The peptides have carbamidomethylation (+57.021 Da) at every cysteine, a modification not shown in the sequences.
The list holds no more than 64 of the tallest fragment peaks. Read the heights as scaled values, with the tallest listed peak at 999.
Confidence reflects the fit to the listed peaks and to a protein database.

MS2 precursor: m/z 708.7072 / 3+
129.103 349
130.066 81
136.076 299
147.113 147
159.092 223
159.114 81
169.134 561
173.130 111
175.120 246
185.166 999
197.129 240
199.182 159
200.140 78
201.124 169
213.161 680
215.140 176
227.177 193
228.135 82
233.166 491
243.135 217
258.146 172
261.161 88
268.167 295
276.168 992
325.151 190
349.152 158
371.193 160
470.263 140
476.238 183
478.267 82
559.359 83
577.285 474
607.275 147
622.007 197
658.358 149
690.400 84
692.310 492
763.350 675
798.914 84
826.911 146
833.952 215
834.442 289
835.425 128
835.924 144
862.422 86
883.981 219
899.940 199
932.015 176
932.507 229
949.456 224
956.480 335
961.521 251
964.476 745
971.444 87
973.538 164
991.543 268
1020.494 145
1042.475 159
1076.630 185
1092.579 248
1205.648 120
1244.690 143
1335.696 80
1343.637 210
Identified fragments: none
Proposed peptides: no peptide assigned
Measured neutral mass: 2123.100 Da

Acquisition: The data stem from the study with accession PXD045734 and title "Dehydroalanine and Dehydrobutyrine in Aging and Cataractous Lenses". The specimen is from Homo sapiens. Experimental condition: material: lens fiber cells; extract: urea-insoluble fraction. Peptides were produced with trypsin as the protease. Spectra were acquired by HCD fragmentation; the instrument was Q Exactive.